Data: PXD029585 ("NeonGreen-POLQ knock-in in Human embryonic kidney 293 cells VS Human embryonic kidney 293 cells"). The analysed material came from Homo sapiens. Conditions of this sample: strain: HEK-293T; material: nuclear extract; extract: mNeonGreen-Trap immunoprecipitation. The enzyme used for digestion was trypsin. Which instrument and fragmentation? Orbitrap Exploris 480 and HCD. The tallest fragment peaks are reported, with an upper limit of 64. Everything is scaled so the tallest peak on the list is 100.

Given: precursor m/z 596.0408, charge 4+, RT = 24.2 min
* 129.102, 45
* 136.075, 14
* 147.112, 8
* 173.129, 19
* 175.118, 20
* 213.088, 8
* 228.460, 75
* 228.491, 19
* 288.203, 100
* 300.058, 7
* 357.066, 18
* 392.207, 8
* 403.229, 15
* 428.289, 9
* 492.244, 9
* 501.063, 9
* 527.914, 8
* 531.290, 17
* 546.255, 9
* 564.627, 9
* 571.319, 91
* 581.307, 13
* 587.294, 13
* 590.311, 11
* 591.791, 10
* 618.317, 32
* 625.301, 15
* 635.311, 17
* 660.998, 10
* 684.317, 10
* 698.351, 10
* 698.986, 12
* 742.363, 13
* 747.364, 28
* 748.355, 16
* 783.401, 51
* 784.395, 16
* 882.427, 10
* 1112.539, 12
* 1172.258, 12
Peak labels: y1 +R (175.118); y2 +L (288.203); y3 +D (403.229); y4 +Q (531.290); y5 +S (618.317); y6 +E (747.364); y10²⁺ (635.311); b5 (571.319); b7 +PD (783.401); b7²⁺ (392.207); b10 +SQN (1112.539); b11²⁺ +H (625.301); b15²⁺ (882.427); a2 (173.129); precursor-NH3⁴⁺ (591.791); int(DP) (213.088)
Plausible peptides:
- TVRVDPDSQNHEKQESQDLR (confidence 99%)
Modifications: none
Chemical formula: C96H157N33O38
Monoisotopic mass: 2380.1367 Da
Precursor error: -1.1 ppm
Share of listed intensity explained: 55%
Backbone bonds with an ion: 10 of 19
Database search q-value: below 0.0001
Protein: Isoform 4 of Nucleolar and spindle-associated protein 1 (NUSAP1, Q9BXS6-4)
Residues: 94-113
Observed mass: 2380.134 Da